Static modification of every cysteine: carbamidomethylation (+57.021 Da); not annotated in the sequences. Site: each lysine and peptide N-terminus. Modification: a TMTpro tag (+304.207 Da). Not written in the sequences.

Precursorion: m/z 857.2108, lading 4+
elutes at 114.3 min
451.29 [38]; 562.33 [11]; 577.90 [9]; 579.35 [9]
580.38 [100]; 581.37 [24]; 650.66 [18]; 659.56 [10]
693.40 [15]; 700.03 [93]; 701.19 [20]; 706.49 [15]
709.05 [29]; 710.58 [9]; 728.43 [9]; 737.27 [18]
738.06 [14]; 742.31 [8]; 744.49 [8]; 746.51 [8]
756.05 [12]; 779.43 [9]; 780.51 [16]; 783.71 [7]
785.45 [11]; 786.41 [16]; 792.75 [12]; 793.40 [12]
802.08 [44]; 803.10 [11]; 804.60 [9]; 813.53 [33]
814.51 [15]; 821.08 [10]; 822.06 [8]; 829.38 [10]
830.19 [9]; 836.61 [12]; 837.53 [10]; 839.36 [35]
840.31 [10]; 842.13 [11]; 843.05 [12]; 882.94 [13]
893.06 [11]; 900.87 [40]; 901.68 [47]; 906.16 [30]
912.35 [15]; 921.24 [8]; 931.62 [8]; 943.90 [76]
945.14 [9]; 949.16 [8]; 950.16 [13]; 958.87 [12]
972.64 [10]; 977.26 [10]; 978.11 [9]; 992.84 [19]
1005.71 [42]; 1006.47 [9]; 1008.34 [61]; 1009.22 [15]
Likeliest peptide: VISAALLEDTVGEVVDVNECDLSIEK 99%
Calculated mass: 3424.8144 Da | Source protein: Calmodulin-regulated spectrin-associated protein 1 (CAMSAP1, Q5T5Y3) | Residues: 1001-1026 | Observed mass: 3424.814 Da
Peak assignments: 451.29 = y1 | 562.33 = y2-H2O | 580.38 = y2 | 581.37 = y2 M+1 | 693.40 = y3 | 728.43 = b5-H2O | 746.51 = b5 | 780.51 = y4 | 802.08 = b13++ | 813.53 = y11++ | 900.87 = b15++ | 912.35 = y13++ | 972.64 = b7 | 977.26 = y14++ | 1005.71 = y15++ | 1008.34 = b17++

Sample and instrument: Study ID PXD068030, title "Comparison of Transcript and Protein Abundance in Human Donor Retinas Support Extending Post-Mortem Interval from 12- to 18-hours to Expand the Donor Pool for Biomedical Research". The material is from Homo sapiens. Sample details: material: retina (macular punch inferior to fovea); mixed in multiplex: post-mortem interval 12 h and 18 h, 7 donors; fraction: high pH fraction 26% acetonitrile. The protease used was trypsin. Note that the data were acquired on Orbitrap Eclipse with CID fragmentation. Expect fragment mass errors of up to 0.5 m/z.